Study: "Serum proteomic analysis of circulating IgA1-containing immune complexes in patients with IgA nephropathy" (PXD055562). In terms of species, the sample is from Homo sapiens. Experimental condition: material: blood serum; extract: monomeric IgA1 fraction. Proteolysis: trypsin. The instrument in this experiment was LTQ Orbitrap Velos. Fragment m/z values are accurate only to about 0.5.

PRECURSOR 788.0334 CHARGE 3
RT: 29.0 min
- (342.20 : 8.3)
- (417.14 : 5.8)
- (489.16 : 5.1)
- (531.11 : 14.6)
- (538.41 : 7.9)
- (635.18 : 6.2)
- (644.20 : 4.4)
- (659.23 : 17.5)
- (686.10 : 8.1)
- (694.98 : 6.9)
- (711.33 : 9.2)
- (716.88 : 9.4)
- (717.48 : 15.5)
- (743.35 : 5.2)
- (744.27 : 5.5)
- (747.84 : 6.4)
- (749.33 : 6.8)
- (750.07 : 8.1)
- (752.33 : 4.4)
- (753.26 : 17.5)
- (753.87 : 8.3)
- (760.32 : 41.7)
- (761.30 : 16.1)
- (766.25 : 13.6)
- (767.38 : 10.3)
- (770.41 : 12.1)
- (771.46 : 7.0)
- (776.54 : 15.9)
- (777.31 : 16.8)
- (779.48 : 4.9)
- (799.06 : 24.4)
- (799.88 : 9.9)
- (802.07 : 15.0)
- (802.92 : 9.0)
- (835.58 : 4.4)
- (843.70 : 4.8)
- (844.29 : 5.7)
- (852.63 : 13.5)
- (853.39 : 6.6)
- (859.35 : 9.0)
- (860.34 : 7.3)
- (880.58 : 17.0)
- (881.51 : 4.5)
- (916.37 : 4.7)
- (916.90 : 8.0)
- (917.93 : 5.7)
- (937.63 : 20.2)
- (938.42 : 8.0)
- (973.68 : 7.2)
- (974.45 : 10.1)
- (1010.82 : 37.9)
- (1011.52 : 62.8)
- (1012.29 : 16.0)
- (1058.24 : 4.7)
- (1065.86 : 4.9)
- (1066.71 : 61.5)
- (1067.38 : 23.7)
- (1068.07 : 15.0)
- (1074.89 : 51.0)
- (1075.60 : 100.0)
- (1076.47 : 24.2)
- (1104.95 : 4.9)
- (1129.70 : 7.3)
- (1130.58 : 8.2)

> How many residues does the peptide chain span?
Length: 20 residues.

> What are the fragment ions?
{"342.20": "b3", "417.14": "y3", "489.16": "b4", "531.11": "y4", "538.41": "y9²⁺", "644.20": "b11²⁺", "659.23": "y5", "694.98": "b12²⁺", "749.33": "b6-NH3", "750.07": "y19³⁺ or y13²⁺", "752.33": "b13²⁺", "760.32": "y6", "761.30": "y6+i", "766.25": "b6", "799.06": "y14²⁺", "802.07": "b14²⁺", "852.63": "b15²⁺", "859.35": "y7", "880.58": "y15²⁺", "916.90": "b16²⁺", "937.63": "y16²⁺", "973.68": "b17²⁺", "974.45": "y8", "1010.82": "y17²⁺", "1074.89": "y18²⁺"}

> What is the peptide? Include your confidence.
NVQFNYPHTSVTDVTQNNFH
Assignment confidence: very high
Alternatives: none in contention

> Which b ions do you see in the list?
b3, b4, b6, b11, b12, b13, b14, b15, b16 and b17.

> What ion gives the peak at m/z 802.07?
At m/z 802.07: b14²⁺, corresponding to the first 14 residues (NVQFNYPHTSVTDV), charge 2+.